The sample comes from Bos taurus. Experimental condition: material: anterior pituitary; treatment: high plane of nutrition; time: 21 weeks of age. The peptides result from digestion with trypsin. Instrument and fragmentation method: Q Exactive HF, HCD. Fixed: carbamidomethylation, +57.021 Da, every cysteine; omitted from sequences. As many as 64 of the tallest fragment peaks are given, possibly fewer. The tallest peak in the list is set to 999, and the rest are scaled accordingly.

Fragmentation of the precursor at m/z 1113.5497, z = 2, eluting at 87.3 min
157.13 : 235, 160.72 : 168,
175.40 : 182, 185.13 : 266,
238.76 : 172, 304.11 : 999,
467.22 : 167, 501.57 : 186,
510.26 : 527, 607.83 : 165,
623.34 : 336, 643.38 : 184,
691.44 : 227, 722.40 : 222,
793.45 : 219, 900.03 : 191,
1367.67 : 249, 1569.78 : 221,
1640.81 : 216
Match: AIASNEATTSDLQMAVLSFEK
Match probability: 0.90
Mods: none; Molecular formula: C95H156N24O35S; Mass error: -1.7 ppm; Matched intensity: 49%; Backbone bonds with an ion: 8 of 20; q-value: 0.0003; Species: Bos taurus; Observed mass: 2225.085 Da; Residues whose order the peaks leave open: A1-I2, A3-E6, S10-M14, S18-K21
Matched peaks:
157.13  a2
185.13  b2
510.26  y4
623.34  y5
722.40  y6
793.45  y7
1367.67  y12
1569.78  y14
1640.81  y15